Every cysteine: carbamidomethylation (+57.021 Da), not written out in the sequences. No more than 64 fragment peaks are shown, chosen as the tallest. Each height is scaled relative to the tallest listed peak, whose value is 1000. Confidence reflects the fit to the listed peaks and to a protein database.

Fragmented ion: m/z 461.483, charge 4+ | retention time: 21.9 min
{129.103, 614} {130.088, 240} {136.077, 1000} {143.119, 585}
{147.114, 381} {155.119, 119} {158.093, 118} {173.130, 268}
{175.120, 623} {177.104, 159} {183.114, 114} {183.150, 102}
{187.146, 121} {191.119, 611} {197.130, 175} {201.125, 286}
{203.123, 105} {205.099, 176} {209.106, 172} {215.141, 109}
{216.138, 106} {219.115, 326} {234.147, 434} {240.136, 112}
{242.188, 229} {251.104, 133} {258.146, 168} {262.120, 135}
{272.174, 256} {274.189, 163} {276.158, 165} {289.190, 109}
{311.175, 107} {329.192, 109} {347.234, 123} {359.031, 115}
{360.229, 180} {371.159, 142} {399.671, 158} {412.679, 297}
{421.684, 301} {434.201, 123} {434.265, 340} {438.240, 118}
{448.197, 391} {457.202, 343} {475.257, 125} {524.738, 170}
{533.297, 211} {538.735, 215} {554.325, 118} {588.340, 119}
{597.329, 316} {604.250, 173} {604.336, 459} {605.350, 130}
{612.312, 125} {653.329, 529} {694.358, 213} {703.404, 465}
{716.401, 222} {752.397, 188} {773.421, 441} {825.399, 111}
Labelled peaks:
147.114  y1
234.147  y2
347.234  y3
434.265  y4
597.329  y5
209.106  b2
604.250  b5
371.159  b6^2
421.684  b7^2
457.202  b8^2
538.735  b9^2
129.103  y1-H2O
130.088  y1-NH3
216.138  y2-H2O
412.679  b7-H2O^2
448.197  b8-H2O^2
136.077  immonium Y
ID: HAEEHHTAYAVYSLSK
Conf.: 99%
Modifications: none | Chemical formula: C82H119N23O26 | Matched intensity: 36% | Cleavages seen: 11 of 15 | Order not fixed by the main ion series: H1-A2, E3-H5, A10-V11

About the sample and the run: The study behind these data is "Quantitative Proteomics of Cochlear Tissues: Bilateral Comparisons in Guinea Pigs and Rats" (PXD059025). Species in the dataset: Rattus norvegicus and Cavia porcellus. Sample details: run type: fraction series; material: cochlea (whole tissue); health: healthy; extract: SDS-PAGE in-gel trypsin digest; fraction: gel slice 2. The digest was prepared with trypsin. The fragmentation method was HCD, and the measurements were made on Q Exactive.